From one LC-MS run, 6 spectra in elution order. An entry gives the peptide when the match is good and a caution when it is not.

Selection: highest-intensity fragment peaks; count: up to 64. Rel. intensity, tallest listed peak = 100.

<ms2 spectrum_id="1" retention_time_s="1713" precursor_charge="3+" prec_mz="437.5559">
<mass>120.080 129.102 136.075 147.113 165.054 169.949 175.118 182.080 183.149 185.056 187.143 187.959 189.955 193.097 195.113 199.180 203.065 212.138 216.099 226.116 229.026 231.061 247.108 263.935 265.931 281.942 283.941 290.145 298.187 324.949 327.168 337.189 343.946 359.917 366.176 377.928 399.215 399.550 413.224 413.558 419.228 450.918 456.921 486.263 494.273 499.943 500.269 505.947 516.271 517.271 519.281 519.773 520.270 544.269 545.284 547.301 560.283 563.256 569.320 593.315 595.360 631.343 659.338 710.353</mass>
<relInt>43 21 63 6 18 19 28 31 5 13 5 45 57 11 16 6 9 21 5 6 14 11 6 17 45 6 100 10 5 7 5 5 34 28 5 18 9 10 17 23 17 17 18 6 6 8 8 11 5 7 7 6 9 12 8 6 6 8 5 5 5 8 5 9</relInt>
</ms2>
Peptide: unassigned

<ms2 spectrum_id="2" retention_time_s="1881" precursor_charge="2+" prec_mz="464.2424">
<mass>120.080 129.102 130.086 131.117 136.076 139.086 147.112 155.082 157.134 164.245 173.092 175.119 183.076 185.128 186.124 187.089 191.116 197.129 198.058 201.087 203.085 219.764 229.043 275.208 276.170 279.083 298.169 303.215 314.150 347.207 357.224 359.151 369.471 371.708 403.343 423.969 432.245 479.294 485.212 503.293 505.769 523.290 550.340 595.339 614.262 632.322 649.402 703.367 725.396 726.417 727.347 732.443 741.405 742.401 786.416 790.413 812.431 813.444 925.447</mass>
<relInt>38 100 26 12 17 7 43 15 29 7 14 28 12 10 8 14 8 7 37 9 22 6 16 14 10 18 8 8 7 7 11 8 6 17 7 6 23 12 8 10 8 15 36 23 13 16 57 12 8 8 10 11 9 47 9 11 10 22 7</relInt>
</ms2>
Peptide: M(ox)MVAGFKK, 0.55 or MM(ox)VAGFKK, 0.35
Protein's organism: Homo sapiens
Ions assigned for the leading candidate:
F immonium: 120.08
y1-H2O: 129.10
y1-NH3: 130.09
y1: 147.11
y2: 275.21
b2: 279.08
b3-CH4SO: 314.15
p-CH4SO^2: 432.25
y4: 479.29
y5: 550.34
y6: 649.40

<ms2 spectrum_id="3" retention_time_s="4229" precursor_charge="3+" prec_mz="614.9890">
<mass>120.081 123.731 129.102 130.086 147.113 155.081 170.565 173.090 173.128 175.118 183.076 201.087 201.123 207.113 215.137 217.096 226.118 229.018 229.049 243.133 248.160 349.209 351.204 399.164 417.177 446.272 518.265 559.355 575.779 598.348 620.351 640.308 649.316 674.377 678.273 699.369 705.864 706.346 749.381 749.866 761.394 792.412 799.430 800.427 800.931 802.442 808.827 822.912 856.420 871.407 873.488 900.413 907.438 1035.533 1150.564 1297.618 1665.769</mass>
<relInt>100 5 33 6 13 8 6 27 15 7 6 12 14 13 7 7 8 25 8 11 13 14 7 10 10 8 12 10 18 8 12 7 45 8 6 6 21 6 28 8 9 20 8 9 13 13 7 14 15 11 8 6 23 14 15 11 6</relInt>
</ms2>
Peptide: no confident match
Several fragments fit a peptide of similar m/z: EAFSLFDKDGDGTITTK (3+), giving y1 147.11, b2 201.09, y2 248.16, y3 349.21, y8 792.41, y9 907.44, y10 1035.53, y11 1150.56

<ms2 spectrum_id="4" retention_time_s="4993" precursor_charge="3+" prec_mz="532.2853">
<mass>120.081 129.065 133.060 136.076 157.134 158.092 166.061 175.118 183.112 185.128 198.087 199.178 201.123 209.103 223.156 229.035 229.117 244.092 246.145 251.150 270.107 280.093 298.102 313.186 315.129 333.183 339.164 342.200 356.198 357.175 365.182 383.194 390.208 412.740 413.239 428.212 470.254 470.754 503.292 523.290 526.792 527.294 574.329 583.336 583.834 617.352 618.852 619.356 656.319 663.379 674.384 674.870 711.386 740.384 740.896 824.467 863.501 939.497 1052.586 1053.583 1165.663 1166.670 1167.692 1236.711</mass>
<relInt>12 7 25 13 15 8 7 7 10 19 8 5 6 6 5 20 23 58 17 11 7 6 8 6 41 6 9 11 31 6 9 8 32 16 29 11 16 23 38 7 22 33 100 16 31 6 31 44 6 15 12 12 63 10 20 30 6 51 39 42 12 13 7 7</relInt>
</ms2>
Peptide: NSNNLIIKYISC(cam)R, 0.45
Ions assigned:
Y immonium: 136.08
y1-NH3: 158.09
y1: 175.12
y7^2: 470.25
y8^2: 526.79
y9-H2O^2: 574.33
y9^2: 583.34
y12^2: 740.90
y7: 939.50
y8: 1052.59
y8 13C: 1053.58
y9: 1165.66
y9 13C: 1166.67
Probable co-eluting peptide: LNQALLDLHALGSAR (3+), giving y3 333.18, y4 390.21, y5 503.29, y7 711.39, y8 824.47

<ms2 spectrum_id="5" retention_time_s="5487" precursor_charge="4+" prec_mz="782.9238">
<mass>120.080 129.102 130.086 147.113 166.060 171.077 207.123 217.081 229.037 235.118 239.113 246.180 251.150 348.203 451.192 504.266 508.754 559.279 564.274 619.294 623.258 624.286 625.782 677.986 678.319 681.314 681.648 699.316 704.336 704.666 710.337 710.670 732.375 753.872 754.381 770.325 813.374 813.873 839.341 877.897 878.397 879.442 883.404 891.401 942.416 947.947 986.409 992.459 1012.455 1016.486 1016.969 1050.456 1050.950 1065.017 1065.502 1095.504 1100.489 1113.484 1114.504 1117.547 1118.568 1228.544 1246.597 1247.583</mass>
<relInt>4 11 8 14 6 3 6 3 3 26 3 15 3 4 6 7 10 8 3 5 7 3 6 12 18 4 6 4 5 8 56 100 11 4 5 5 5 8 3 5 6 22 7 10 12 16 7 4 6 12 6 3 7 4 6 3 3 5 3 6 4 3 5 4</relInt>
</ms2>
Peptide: no confident match
Several fragments fit a peptide of similar m/z: TDPHLC(cam)DFLETHFLDEEVK (3+), giving y1 147.11, b2 217.08, y2 246.18, b4 451.19, y4 504.27, b5 564.27, y5 619.29, y6 732.38, b7 839.34, y7 879.44, b8 986.41, y9 1117.55, y10 1246.60

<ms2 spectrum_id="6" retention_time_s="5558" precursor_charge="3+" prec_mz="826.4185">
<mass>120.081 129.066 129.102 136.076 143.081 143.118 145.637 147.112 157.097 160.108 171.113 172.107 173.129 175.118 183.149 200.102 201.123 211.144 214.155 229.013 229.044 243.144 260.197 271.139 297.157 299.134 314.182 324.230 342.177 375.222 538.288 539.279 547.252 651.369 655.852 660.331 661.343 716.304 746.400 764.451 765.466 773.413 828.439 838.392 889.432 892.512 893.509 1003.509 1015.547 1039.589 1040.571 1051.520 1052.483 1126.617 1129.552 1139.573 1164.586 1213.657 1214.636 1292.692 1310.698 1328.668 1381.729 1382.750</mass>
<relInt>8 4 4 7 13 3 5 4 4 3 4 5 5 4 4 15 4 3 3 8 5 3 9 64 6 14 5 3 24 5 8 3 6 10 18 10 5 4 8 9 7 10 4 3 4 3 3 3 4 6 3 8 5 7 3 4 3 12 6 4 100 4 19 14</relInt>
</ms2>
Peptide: QALM(ox)LTVLETDKAASEGEQGLEK, 0.30 or AQFAEATQRLSERNC(cam)IEIVNK, 0.15
Ions assigned for the leading candidate:
y1-H2O: 129.10
y1: 147.11
a2: 172.11
b2: 200.10
b7: 773.41
y8: 889.43
b9: 1015.55
y21^2: 1139.57
Probable co-eluting peptide: AAQAPSSFQLLYDLK (2+), giving b2 143.08, y2 260.20, b3 271.14, b4 342.18, y3 375.22, y4 538.29, y5 651.37, y6 764.45, y7 892.51, y11 1310.70, y12 1381.73

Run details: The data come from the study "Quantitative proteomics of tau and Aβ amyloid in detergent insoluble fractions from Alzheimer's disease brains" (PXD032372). Species sampled: Homo sapiens. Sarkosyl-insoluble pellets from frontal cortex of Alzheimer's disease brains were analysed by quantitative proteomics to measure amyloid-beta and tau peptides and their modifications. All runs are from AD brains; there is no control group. Conditions of this sample: material: frontal cortex; clinical group: Alzheimer's disease. enzyme=trypsin. The mass spectrometer used was Orbitrap Eclipse, with HCD as the fragmentation method.